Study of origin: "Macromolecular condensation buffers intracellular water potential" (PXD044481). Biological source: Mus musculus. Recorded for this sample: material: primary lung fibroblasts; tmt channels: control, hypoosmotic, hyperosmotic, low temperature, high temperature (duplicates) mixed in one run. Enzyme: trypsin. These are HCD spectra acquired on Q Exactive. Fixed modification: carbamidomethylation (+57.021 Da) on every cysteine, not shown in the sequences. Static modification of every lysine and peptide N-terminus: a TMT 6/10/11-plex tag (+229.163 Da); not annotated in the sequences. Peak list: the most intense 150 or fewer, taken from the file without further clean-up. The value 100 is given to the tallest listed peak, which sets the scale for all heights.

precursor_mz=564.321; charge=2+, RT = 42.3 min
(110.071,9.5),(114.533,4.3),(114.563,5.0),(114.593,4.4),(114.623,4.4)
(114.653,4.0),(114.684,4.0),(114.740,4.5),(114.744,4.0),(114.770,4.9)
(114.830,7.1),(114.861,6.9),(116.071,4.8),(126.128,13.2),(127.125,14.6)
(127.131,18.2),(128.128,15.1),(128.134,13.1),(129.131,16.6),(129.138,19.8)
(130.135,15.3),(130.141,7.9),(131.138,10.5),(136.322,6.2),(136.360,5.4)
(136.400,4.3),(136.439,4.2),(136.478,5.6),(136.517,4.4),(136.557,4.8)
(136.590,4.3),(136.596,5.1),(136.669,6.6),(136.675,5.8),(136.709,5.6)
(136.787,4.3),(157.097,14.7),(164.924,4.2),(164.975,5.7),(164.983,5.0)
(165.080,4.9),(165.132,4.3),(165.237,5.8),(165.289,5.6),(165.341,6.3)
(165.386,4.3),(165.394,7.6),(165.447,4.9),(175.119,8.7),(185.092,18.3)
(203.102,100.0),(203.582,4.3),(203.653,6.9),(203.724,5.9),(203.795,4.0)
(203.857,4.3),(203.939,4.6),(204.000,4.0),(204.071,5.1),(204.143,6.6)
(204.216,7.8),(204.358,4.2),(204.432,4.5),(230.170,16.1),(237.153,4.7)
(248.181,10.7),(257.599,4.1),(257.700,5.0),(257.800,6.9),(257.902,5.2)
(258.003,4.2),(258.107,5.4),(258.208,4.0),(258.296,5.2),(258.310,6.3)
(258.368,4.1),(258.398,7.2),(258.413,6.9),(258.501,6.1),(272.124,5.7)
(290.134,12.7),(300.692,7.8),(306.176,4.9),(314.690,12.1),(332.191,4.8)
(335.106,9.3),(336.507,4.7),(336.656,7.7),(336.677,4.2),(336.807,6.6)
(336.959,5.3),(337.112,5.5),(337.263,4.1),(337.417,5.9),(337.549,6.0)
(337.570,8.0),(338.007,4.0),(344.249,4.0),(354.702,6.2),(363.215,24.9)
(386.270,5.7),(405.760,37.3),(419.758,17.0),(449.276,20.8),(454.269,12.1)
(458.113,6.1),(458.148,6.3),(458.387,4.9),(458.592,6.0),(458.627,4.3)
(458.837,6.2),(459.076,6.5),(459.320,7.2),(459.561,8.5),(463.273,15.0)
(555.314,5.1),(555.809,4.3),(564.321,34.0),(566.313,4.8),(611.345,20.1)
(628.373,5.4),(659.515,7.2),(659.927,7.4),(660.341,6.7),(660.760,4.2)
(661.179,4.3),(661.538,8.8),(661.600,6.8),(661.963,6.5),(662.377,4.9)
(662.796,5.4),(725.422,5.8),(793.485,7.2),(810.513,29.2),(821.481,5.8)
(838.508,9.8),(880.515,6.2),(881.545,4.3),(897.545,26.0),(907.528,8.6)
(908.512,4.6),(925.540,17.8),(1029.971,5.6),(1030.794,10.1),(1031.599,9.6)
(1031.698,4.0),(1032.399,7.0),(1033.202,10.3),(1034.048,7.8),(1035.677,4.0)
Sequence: RANGPLSPS
Confidence: 0.95
PTMs: only the fixed ones
Elemental formula: C45[13C]4H83N14[15N]O15
Share of listed intensity explained: 45%
Backbone bonds with an ion: 5 of 8
Source protein: Ribosomal protein S6 kinase alpha-4 (Rps6ka4, Q9Z2B9)
Observed mass: 1126.627 Da
Stretches of unproven order: A2-G4, P8-S9
Ion assignments:
| m/z | ion |
|---|---|
| 126.128 | reporter ion |
| 127.125 | reporter ion |
| 127.131 | reporter ion |
| 128.128 | reporter ion |
| 128.134 | reporter ion |
| 129.131 | reporter ion |
| 129.138 | reporter ion |
| 130.135 | reporter ion |
| 130.141 | reporter ion |
| 131.138 | reporter ion |
| 185.092 | y2-H2O |
| 203.102 | y2 |
| 230.170 | cleaved tag |
| 272.124 | y3-H2O |
| 290.134 | y3 |
| 306.176 | b4-NH3^2 |
| 314.690 | b4^2 |
| 354.702 | b5-NH3^2 |
| 363.215 | b5^2 |
| 386.270 | b1 |
| 419.758 | b6^2 |
| 454.269 | b7-H2O^2 |
| 463.273 | b7^2 |
| 555.314 | precursor-H2O^2 |
| 555.809 | precursor-NH3^2 |
| 564.321 | precursor^2 |
| 611.345 | b4-NH3 |
| 628.373 | b4 |
| 725.422 | b5 |
| 810.513 | a6 |
| 821.481 | b6-NH3 |
| 838.508 | b6 |
| 897.545 | a7 |
| 907.528 | b7-H2O |
| 908.512 | b7-NH3 |
| 925.540 | b7 |